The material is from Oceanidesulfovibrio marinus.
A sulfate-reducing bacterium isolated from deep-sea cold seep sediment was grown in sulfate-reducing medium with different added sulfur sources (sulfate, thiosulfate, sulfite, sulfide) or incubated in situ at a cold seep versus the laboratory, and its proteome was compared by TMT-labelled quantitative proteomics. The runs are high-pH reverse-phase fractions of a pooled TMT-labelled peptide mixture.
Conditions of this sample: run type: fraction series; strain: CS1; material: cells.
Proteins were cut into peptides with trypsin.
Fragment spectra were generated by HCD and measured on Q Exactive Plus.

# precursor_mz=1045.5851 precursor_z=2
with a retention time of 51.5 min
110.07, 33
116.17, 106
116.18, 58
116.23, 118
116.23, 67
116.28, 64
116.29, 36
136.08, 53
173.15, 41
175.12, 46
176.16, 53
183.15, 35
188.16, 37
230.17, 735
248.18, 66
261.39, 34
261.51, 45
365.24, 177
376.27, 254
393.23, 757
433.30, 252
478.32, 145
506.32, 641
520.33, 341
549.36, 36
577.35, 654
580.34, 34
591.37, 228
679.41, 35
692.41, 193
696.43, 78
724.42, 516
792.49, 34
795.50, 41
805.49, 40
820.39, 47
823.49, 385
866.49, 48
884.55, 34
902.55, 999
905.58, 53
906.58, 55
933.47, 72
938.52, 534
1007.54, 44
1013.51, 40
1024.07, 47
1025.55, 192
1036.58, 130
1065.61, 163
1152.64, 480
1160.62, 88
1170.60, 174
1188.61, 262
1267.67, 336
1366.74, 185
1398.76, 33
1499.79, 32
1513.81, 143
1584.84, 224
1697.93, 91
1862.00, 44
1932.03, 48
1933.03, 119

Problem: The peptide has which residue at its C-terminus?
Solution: Residue: lysine (K).

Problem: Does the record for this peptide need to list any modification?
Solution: Yes, the peptide carries a TMT 6/10/11-plex tag on the N-terminus and a TMT 6/10/11-plex tag on K15.

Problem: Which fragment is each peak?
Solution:
mz,ion
376.27,y1 +K(tmt)
433.30,y2 +G
520.33,y3 +S
591.37,y4 +A
692.41,y5 +T
805.49,y6 +L
902.55,y7 +P
1065.61,y8 +Y
1152.64,y9 +S
1267.67,y10 +D
1366.74,y11 +V
1513.81,y12 +F
1584.84,y13 +A
1697.93,y14 +I
393.23,b1 +(tmt)-Y
506.32,b2 +I
577.35,b3 +A
724.42,b4 +F
823.49,b5 +V
938.52,b6 +D
1025.55,b7 +S
1188.61,b8 +Y
1499.79,b11 +PLT
884.55,y7-H2O
1007.54,b7-H2O
1170.60,b8-H2O
365.24,a1
478.32,a2
549.36,a3
696.43,a4
795.50,a5
1160.62,a8
1036.58,p-H2O++
136.08,imm. Y
230.17,intact tag

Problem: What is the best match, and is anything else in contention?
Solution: (tmt)-YIAFVDSYPLTASGK(tmt)
Est. probability: 0.99
Not ruled out: none

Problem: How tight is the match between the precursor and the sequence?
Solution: Expected m/z 1045.5823; deviation +2.6 ppm.

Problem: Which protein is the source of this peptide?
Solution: AMP-binding protein (E8L03_16670, A0ABX6NLF6), residues 517 to 531; it is shared, with other genes numbering 1.